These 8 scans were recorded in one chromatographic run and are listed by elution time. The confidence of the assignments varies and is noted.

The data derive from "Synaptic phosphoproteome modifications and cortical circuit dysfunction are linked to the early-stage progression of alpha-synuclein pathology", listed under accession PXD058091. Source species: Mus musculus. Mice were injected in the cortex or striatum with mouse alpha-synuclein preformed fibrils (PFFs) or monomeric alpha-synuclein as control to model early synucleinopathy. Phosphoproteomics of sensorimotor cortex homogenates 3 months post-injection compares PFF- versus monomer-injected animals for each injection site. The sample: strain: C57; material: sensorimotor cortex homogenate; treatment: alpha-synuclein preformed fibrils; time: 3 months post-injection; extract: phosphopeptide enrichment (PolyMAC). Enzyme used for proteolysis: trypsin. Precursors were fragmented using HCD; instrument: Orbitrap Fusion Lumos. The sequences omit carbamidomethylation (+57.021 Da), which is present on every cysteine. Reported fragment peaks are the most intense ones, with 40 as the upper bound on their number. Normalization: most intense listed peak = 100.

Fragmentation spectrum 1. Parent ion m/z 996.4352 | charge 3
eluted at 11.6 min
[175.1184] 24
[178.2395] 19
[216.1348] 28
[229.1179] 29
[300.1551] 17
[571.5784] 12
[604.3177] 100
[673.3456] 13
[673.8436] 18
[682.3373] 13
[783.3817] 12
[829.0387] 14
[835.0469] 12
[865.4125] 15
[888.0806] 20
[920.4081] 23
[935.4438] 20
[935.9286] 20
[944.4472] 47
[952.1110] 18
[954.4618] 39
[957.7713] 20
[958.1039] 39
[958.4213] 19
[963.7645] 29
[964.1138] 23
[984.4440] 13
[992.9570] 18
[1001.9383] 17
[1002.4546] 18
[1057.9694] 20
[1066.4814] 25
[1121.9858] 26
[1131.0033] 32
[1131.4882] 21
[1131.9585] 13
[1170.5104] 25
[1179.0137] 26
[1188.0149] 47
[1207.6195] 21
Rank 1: IDASKNEEDEGHSNSS[Phospho]PRHTEAAAAQR
Match confidence: probable
Could also be: -
Annotated peaks:
[175.1184] 24 y1+
[178.2395] 19 none
[216.1348] 28 internal SK
[229.1179] 29 b2+
[300.1551] 17 b3+
[571.5784] 12 none
[604.3177] 100 y11++
[673.3456] 13 none
[673.8436] 18 none
[682.3373] 13 y13-H3PO4++
[783.3817] 12 none
[829.0387] 14 none
[835.0469] 12 none
[865.4125] 15 none
[888.0806] 20 none
[920.4081] 23 y17-NH3++
[935.4438] 20 none
[935.9286] 20 none
[944.4472] 47 y18-H3PO4++
[952.1110] 18 none
[954.4618] 39 y9+
[957.7713] 20 none
[958.1039] 39 none
[958.4213] 19 none
[963.7645] 29 prec-H3PO4+++
[964.1138] 23 none
[984.4440] 13 b9-H2O+
[992.9570] 18 none
[1001.9383] 17 y19-H3PO4++
[1002.4546] 18 b9+
[1057.9694] 20 none
[1066.4814] 25 y20-H3PO4++
[1121.9858] 26 none
[1131.0033] 32 y21-H3PO4++
[1131.4882] 21 b10+
[1131.9585] 13 none
[1170.5104] 25 b11-H2O+
[1179.0137] 26 none
[1188.0149] 47 y22-H3PO4++
[1207.6195] 21 y11+

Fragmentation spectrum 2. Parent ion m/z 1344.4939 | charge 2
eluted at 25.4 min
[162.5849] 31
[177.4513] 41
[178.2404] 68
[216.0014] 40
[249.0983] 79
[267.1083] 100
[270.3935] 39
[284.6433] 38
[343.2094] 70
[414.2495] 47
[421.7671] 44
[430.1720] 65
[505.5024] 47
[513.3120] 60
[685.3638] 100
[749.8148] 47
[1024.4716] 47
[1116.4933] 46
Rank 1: EHYS[Phospho]DSEEEEEEGEEDGDVAPAR
Match confidence: possible
Could also be: EHYSDS[Phospho]EEEEEEGEEDGDVAPAR - possible
Annotated peaks (first sequence):
[162.5849] 31 none
[177.4513] 41 none
[178.2404] 68 none
[216.0014] 40 none
[249.0983] 79 b2-H2O+
[267.1083] 100 b2+
[270.3935] 39 none
[284.6433] 38 none
[343.2094] 70 y3+
[414.2495] 47 y4+
[421.7671] 44 none
[430.1720] 65 b3+
[505.5024] 47 none
[513.3120] 60 y5+
[685.3638] 100 y7+
[749.8148] 47 none
[1024.4716] 47 none
[1116.4933] 46 none

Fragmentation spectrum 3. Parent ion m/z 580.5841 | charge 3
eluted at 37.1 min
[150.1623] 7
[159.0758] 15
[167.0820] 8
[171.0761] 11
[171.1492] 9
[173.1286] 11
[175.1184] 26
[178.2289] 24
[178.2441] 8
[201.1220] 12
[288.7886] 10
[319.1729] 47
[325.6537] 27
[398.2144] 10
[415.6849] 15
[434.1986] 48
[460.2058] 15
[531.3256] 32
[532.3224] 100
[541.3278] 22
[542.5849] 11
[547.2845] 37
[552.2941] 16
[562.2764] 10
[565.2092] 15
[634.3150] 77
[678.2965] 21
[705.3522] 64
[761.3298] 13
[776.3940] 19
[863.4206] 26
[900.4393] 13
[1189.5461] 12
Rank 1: S[Phospho]RTAS[Phospho]LTSAASIDGSR
Match confidence: likely
Could also be: SRT[Phospho]AS[Phospho]LTSAASIDGSR - unlikely
Annotated peaks (first sequence):
[150.1623] 7 none
[159.0758] 15 internal SA
[167.0820] 8 none
[171.0761] 11 none
[171.1492] 9 none
[173.1286] 11 internal SI-CO
[175.1184] 26 y1+
[178.2289] 24 none
[178.2441] 8 none
[201.1220] 12 internal SI
[288.7886] 10 none
[319.1729] 47 y3+
[325.6537] 27 none
[398.2144] 10 b4-H3PO4+
[415.6849] 15 none
[434.1986] 48 y4+
[460.2058] 15 none
[531.3256] 32 none
[532.3224] 100 none
[541.3278] 22 none
[542.5849] 11 none
[547.2845] 37 y5+
[552.2941] 16 none
[562.2764] 10 none
[565.2092] 15 b5-H3PO4+
[634.3150] 77 y6+
[678.2965] 21 b6-H3PO4+
[705.3522] 64 y7+
[761.3298] 13 none
[776.3940] 19 y8+
[863.4206] 26 y9+
[900.4393] 13 none
[1189.5461] 12 none

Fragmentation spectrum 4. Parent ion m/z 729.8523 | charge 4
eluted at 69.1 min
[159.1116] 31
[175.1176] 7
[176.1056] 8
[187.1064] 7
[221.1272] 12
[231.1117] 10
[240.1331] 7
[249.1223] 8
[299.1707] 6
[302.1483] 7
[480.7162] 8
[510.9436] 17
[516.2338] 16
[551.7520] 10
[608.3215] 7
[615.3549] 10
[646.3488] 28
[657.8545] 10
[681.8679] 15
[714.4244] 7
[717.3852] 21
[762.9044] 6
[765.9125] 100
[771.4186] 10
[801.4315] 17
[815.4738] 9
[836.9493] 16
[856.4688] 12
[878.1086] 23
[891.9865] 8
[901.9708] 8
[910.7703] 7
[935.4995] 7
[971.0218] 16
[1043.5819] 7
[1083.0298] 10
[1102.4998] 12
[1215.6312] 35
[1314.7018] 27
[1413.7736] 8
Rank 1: SVPGGKQYS[Phospho]MEAAPAAPFRPSQGFLSR
Match confidence: likely
Could also be: SVPGGKQY[Phospho]SMEAAPAAPFRPSQGFLSR - unlikely
Annotated peaks (first sequence):
[159.1116] 31 a2+
[175.1176] 7 y1+
[176.1056] 8 none
[187.1064] 7 b2+
[221.1272] 12 none
[231.1117] 10 none
[240.1331] 7 internal AAP
[249.1223] 8 none
[299.1707] 6 none
[302.1483] 7 none
[480.7162] 8 none
[510.9436] 17 y14+++
[516.2338] 16 none
[551.7520] 10 none
[608.3215] 7 none
[615.3549] 10 none
[646.3488] 28 y11++
[657.8545] 10 none
[681.8679] 15 y12++
[714.4244] 7 none
[717.3852] 21 y13++
[762.9044] 6 none
[765.9125] 100 y14++
[771.4186] 10 none
[801.4315] 17 y15++
[815.4738] 9 none
[836.9493] 16 y16++
[856.4688] 12 none
[878.1086] 23 none
[891.9865] 8 none
[901.9708] 8 none
[910.7703] 7 y25+++
[935.4995] 7 none
[971.0218] 16 none
[1043.5819] 7 none
[1083.0298] 10 y20-H3PO4++
[1102.4998] 12 none
[1215.6312] 35 none
[1314.7018] 27 none
[1413.7736] 8 none

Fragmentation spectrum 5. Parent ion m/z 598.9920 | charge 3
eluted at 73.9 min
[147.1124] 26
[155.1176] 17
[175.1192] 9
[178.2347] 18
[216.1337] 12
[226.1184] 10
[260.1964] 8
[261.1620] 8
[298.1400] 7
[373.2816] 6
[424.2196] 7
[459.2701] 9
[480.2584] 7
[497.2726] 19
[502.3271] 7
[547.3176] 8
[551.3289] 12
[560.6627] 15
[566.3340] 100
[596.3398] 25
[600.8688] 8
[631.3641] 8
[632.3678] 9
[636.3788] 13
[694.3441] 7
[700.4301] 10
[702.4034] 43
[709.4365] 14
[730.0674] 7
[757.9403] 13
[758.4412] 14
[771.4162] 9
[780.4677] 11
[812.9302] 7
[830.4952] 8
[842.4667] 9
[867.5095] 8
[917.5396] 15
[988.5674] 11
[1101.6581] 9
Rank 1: S[Phospho]IDKAVLASKAEELLK
Match confidence: confident
Could also be: -
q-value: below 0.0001
Annotated peaks:
[147.1124] 26 y1+
[155.1176] 17 none
[175.1192] 9 none
[178.2347] 18 none
[216.1337] 12 internal SK
[226.1184] 10 none
[260.1964] 8 y2+
[261.1620] 8 none
[298.1400] 7 b3-H3PO4+
[373.2816] 6 y3+
[424.2196] 7 none
[459.2701] 9 y8++
[480.2584] 7 none
[497.2726] 19 b5-H3PO4+
[502.3271] 7 y4+
[547.3176] 8 none
[551.3289] 12 y10++
[560.6627] 15 none
[566.3340] 100 prec-H3PO4+++
[596.3398] 25 b6-H3PO4+
[600.8688] 8 y11++
[631.3641] 8 y5+
[632.3678] 9 none
[636.3788] 13 y12++
[694.3441] 7 none
[700.4301] 10 y13++
[702.4034] 43 y6+
[709.4365] 14 b7-H3PO4+
[730.0674] 7 none
[757.9403] 13 y14++
[758.4412] 14 y14++ 13C
[771.4162] 9 none
[780.4677] 11 b8-H3PO4+
[812.9302] 7 none
[830.4952] 8 y7+
[842.4667] 9 none
[867.5095] 8 b9-H3PO4+
[917.5396] 15 y8+
[988.5674] 11 y9+
[1101.6581] 9 y10+

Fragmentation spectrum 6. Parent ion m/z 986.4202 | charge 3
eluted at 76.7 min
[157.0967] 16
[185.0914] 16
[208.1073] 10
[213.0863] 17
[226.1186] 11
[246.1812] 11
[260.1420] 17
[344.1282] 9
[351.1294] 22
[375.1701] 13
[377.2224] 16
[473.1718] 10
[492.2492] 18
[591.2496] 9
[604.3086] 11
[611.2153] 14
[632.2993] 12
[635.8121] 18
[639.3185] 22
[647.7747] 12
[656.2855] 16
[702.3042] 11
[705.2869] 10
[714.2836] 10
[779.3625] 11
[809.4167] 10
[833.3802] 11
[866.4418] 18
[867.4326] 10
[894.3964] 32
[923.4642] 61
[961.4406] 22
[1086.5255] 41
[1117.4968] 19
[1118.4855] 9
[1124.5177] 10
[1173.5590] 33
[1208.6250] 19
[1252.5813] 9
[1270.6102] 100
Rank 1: MKDSENKGASS[Phospho]PDMEPSYGGGLFDMVK
Match confidence: likely
Could also be: MKDSENKGAS[Phospho]SPDMEPSYGGGLFDMVK - unlikely
Annotated peaks (first sequence):
[157.0967] 16 internal PS-CO
[185.0914] 16 internal PS
[208.1073] 10 none
[213.0863] 17 internal PD
[226.1186] 11 none
[246.1812] 11 y2+
[260.1420] 17 b2+
[344.1282] 9 internal PDM
[351.1294] 22 none
[375.1701] 13 b3+
[377.2224] 16 y3+
[473.1718] 10 internal PDME
[492.2492] 18 y4+
[591.2496] 9 b5+
[604.3086] 11 none
[611.2153] 14 none
[632.2993] 12 none
[635.8121] 18 y12++
[639.3185] 22 y5+
[647.7747] 12 none
[656.2855] 16 none
[702.3042] 11 none
[705.2869] 10 b6+
[714.2836] 10 b13++
[779.3625] 11 none
[809.4167] 10 y7+
[833.3802] 11 b7+
[866.4418] 18 y8+
[867.4326] 10 none
[894.3964] 32 none
[923.4642] 61 y9+
[961.4406] 22 b9+
[1086.5255] 41 y10+
[1117.4968] 19 b11-H3PO4+
[1118.4855] 9 y21-NH3++
[1124.5177] 10 none
[1173.5590] 33 y11+
[1208.6250] 19 none
[1252.5813] 9 none
[1270.6102] 100 y12+

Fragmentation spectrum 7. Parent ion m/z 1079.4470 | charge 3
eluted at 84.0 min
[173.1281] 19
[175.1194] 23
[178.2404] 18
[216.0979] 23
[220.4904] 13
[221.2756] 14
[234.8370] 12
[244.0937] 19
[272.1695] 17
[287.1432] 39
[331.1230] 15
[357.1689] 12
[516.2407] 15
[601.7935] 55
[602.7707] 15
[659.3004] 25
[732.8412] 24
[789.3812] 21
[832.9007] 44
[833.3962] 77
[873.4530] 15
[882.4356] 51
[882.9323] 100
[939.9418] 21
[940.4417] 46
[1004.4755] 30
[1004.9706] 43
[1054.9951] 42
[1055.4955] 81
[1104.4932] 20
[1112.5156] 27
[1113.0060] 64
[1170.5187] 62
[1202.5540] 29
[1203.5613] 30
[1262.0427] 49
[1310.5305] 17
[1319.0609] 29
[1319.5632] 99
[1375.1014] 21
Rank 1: [Acetyl]-MLSQDS[Phospho]NDDTEDVSLFDAEEETTNRPR
Match confidence: probable
Could also be: -
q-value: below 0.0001
Annotated peaks:
[173.1281] 19 none
[175.1194] 23 y1+
[178.2404] 18 none
[216.0979] 23 none
[220.4904] 13 none
[221.2756] 14 none
[234.8370] 12 none
[244.0937] 19 none
[272.1695] 17 y2+
[287.1432] 39 b2+
[331.1230] 15 internal SQD
[357.1689] 12 none
[516.2407] 15 none
[601.7935] 55 y10++
[602.7707] 15 none
[659.3004] 25 y11++
[732.8412] 24 y12++
[789.3812] 21 y13++
[832.9007] 44 y14++
[833.3962] 77 y14++ 13C
[873.4530] 15 y7+
[882.4356] 51 y15++
[882.9323] 100 y15++ 13C
[939.9418] 21 y16++
[940.4417] 46 y16++ 13C
[1004.4755] 30 y17++
[1004.9706] 43 y17++ 13C
[1054.9951] 42 y18++
[1055.4955] 81 y18++ 13C
[1104.4932] 20 none
[1112.5156] 27 y19++
[1113.0060] 64 none
[1170.5187] 62 none
[1202.5540] 29 none
[1203.5613] 30 none
[1262.0427] 49 none
[1310.5305] 17 y22++
[1319.0609] 29 y23-H3PO4++
[1319.5632] 99 none
[1375.1014] 21 none

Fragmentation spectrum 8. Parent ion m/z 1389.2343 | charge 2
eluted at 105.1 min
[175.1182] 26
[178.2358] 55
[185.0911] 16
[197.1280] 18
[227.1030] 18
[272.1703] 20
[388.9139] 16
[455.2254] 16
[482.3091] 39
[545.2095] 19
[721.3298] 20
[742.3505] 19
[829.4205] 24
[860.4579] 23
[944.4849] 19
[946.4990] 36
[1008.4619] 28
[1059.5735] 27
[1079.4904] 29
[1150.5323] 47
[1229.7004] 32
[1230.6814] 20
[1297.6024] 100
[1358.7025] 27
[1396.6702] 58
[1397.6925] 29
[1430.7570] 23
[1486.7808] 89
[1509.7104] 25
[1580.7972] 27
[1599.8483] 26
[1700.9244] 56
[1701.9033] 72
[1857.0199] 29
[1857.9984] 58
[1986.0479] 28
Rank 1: GMGSTFIVQGVTLGAEGIISEFTPLPR
Match confidence: probable
Could also be: -
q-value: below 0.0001
Annotated peaks:
[175.1182] 26 y1+
[178.2358] 55 none
[185.0911] 16 none
[197.1280] 18 none
[227.1030] 18 none
[272.1703] 20 y2+
[388.9139] 16 none
[455.2254] 16 none
[482.3091] 39 y4+
[545.2095] 19 none
[721.3298] 20 none
[742.3505] 19 none
[829.4205] 24 none
[860.4579] 23 none
[944.4849] 19 none
[946.4990] 36 y8+
[1008.4619] 28 none
[1059.5735] 27 y9+
[1079.4904] 29 none
[1150.5323] 47 none
[1229.7004] 32 y11+
[1230.6814] 20 none
[1297.6024] 100 none
[1358.7025] 27 none
[1396.6702] 58 none
[1397.6925] 29 none
[1430.7570] 23 none
[1486.7808] 89 y14+
[1509.7104] 25 none
[1580.7972] 27 none
[1599.8483] 26 y15+
[1700.9244] 56 y16+
[1701.9033] 72 none
[1857.0199] 29 y18+
[1857.9984] 58 none
[1986.0479] 28 none
Likely also present: DVVDYSEENFAIVFAAMGVNMETAR (2+), giving y6+ 721.3298, y9+ 1008.4619, y10+ 1079.4904, y11+ 1150.5323, y12+ 1297.6024, y13+ 1396.6702, y15+ 1580.7972